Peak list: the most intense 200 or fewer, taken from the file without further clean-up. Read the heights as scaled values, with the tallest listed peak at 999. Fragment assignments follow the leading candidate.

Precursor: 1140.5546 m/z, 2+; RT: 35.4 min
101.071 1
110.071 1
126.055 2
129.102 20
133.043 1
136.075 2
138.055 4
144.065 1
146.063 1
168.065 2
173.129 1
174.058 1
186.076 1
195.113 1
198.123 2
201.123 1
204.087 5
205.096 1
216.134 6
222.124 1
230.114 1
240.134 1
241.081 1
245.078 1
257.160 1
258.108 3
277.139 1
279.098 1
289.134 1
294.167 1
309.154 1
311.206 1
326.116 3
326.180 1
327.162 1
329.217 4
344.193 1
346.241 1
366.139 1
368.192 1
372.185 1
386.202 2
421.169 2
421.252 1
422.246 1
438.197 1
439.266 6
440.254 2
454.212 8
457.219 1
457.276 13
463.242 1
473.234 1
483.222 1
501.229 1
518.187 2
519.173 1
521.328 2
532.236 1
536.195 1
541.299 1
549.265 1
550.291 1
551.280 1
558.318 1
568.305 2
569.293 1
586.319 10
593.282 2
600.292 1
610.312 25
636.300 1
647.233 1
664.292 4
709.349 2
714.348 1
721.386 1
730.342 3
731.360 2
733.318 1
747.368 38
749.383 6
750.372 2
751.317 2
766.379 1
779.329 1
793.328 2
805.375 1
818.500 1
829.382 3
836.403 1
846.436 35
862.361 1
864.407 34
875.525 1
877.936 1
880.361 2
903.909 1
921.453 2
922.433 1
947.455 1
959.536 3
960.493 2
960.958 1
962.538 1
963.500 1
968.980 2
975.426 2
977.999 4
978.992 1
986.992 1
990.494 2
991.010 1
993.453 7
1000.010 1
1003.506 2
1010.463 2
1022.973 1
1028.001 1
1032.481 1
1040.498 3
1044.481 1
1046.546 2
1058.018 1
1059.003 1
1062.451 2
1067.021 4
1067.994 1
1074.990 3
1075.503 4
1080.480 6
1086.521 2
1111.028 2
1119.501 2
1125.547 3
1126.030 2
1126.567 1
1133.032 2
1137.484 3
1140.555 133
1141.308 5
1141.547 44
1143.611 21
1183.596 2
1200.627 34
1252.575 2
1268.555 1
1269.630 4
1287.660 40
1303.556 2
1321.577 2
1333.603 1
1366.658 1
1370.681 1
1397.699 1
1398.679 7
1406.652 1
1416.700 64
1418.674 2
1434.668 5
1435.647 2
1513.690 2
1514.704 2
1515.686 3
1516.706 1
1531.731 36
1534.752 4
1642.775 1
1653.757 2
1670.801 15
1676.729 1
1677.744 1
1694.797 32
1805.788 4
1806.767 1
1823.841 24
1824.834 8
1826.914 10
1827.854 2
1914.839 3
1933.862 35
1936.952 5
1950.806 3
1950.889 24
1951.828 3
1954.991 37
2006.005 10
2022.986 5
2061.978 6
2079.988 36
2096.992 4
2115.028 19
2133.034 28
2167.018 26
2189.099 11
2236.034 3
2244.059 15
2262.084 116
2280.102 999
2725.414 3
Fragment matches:
mz,ion
326.12,y2 +C(+57.02)F
454.21,y3 +K
610.31,y4 +R
747.37,y5 +H
846.44,y6 +V
1046.55,y8 +SI
1143.61,y9 +P
1200.63,y10 +G
1287.66,y11 +S
1416.70,y12 +E
1531.73,y13 +D
1694.80,y14 +Y
1823.84,y15 +E
2079.99,y17 +KQ
1040.50,y17^2
2167.02,y18 +S
201.12,b2 +IS
329.22,b3 +K
457.28,b4 +Q
586.32,b5 +E
749.38,b6 +Y
864.41,b7 +D
993.45,b8 +E
1080.48,b9 +S
1321.58,b12 +GPS
1434.67,b13 +I
1670.80,b15 +VH
1826.91,b16 +R
1954.99,b17 +K
978.00,b17^2
2115.03,b18 +C(+57.02)
1058.02,b18^2
593.28,y4-NH3
730.34,y5-NH3
1183.60,y10-NH3
903.91,y15-NH3^2
2061.98,y17-H2O
1075.50,y18-NH3^2
311.21,b3-H2O
439.27,b4-H2O
440.25,b4-NH3
568.31,b5-H2O
569.29,b5-NH3
532.24,b9-NH3^2
1119.50,b10-H2O
173.13,a2
721.39,a6
1140.56,p^2
2280.10,p
326.18,internal SKQ-H2O
344.19,internal SKQ
368.19,internal KQE-H2O
386.20,internal KQE
421.17,internal QEY
473.23,internal SKQE
521.33,internal VHRK
536.20,internal QEYD
549.27,internal KQEY
101.07,imm. Q
110.07,imm. H
133.04,imm. C(cam)
136.08,imm. Y
1824.83,y15 isotope
Candidate: ISKQEYDESGPSIVHRKC(+57.02)F (confidence 0.99)
Modified residues: carbamidomethylation on C18 | Elemental formula: C99H154N28O32S | Calculated monoisotopic mass: 2279.1005 Da | Neutral mass: 2279.095 Da | Residues the ladder does not order: none

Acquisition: Origin (species): Mus musculus. Peptidomics of mouse enteroendocrine cells (FACS-purified NeuroD1/YFP-positive cells), gastrointestinal tissue and primary intestinal culture supernatants to identify novel gut-derived peptides. Designs include regional comparison along the gut, basal versus forskolin/IBMX/glucose-stimulated secretion, and lean versus high fat diet-fed mice. Selected candidate peptides were then tested in vivo for effects on glucose tolerance. The peptides went into the measurement without being digested by a protease. The measurements were made on Q Exactive.